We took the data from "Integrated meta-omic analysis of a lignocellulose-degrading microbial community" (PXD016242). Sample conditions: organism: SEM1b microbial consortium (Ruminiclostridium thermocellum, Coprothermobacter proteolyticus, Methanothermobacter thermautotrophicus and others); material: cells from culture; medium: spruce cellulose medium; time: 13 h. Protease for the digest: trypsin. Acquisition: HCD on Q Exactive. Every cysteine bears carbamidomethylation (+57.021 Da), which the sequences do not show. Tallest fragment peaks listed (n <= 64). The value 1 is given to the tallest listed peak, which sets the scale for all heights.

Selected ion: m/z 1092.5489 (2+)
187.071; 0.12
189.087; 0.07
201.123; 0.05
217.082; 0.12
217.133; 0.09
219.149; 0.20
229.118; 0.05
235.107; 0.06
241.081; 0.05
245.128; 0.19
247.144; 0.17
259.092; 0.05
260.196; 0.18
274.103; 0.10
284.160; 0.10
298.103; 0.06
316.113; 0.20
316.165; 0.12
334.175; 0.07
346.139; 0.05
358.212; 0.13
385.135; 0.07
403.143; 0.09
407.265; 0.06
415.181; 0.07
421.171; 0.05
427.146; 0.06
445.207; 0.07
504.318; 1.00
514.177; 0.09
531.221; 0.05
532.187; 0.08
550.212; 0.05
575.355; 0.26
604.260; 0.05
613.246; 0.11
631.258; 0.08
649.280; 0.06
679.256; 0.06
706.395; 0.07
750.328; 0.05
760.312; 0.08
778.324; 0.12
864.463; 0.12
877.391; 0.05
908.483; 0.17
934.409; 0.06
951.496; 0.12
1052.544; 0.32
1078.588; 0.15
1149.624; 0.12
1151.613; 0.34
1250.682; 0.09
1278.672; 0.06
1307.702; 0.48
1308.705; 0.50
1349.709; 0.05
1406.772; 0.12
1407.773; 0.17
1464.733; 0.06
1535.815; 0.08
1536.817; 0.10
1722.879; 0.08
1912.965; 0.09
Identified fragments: y2 at 260.196, y3 at 407.265, y4 at 504.318, y5 at 575.355, y6 at 706.395, y8 at 864.463, y9 at 951.496, y10 at 1052.544, y11 at 1151.613, y12 at 1250.682, y13 at 1307.702, y14 at 1406.772, y15 at 1535.815, b2 at 247.144, b3 at 334.175, b6 at 649.280, b7 at 778.324, b8 at 877.391, b9 at 934.409, b3-H2O at 316.165, b4-H2O at 445.207, b7-H2O at 760.312, a2 at 219.149, a7 at 750.328, int EG at 187.071, int TS at 189.087, int VT at 201.123, int SE at 217.082, int PF-CO at 217.133, int EV at 229.118, int FS at 235.107, int EE-H2O at 241.081, int PF at 245.128, int EE at 259.092, int SEG at 274.103, int EGE-H2O at 298.103, int EGE at 316.113, int PFL at 358.212, int SEGE at 403.143, int GEEV at 415.181, int FSEG at 421.171, y13 isotope at 1308.705, y14 isotope at 1407.773, y15 isotope at 1536.817
Match: VFSEGEEVGVVTSGTMAPFLK 99%
Error: +0.6 ppm
Protein's organism: Coprothermobacter proteolyticus
Neutral mass: 2183.083 Da
Residues whose order the peaks leave open: V1-F2, E4-E6, G14-T15, L20-K21